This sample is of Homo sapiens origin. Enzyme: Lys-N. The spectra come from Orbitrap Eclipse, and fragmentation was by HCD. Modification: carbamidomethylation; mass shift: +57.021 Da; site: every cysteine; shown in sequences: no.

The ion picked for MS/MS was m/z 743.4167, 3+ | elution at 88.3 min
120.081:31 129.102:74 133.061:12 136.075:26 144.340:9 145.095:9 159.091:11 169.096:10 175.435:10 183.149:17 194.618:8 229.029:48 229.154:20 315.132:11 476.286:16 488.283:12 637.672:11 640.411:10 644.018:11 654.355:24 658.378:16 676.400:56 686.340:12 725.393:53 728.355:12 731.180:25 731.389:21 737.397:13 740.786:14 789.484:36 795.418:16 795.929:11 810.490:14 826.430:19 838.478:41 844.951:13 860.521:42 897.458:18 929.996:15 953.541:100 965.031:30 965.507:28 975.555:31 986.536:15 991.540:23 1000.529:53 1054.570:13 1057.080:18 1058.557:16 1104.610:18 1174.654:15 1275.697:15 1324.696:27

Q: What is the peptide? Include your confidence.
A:
  KAYLTVLADQATPTN[+0.9840]RLAALP - strong

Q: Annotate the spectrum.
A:
229.154	y2
640.411	y6
953.541	y9
1054.570	y10
476.286	b4
676.400	b6
789.484	b7
860.521	b8
975.555	b9
488.283	b9++
1174.654	b11
1275.697	b12
737.397	b14++
965.031	b18++
1000.529	b19++
1057.080	b20++
838.478	y8-H2O
991.540	b19-H2O++
654.355	internal-PTN[+0.9840]RLA
136.075	imm(Y)

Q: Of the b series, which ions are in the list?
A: b4, b6, b7, b8, b9, b11, b12, b14, b18, b19 and b20.

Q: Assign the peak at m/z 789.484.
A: mz=789.484; ion=b7; description=the first 7 residues (KAYLTVL), charge 1+

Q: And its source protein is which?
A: Neurofascin (NFASC, O94856), residues 604 to 624.